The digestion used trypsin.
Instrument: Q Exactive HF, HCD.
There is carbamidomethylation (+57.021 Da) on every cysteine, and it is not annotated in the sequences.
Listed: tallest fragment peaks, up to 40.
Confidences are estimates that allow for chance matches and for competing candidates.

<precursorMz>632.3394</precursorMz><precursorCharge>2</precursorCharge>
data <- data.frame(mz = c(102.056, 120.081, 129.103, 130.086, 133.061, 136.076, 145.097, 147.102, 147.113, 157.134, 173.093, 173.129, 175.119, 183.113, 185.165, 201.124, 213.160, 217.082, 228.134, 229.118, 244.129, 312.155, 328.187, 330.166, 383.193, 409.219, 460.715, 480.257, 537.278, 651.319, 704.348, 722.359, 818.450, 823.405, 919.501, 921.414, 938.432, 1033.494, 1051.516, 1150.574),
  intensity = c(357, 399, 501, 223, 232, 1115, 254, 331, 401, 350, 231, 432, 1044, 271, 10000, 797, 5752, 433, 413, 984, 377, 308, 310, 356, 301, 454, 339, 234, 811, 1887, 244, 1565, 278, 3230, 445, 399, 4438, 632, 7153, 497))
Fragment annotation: 136.08 [Imm-Y]; 145.10 [internal-TA-CO]; 173.09 [internal-TA]; 175.12 [y1]; 185.17 [a2]; 201.12 [internal-LD-CO]; 213.16 [b2]; 217.08 [internal-DT]; 229.12 [internal-LD]; 312.16 [internal-LDT-H2O]; 328.19 [internal-VLD]; 330.17 [internal-LDT]; 409.22 [y3]; 460.72 [y9-H2O++]; 480.26 [y4]; 537.28 [y5]; 651.32 [y6]; 722.36 [y7]; 823.41 [y8]; 938.43 [y9]; 1051.52 [y10]; 1150.57 [y11]
Candidate: IVLDTANGAAYR [0.99]
Modified residues: none | Elemental formula: C55H90N16O18 | Calculated mass: 1262.6619 Da | Explained intensity: 86% | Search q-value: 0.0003 | Measured neutral mass: 1262.664 Da | Residues whose order the peaks leave open: A10-Y11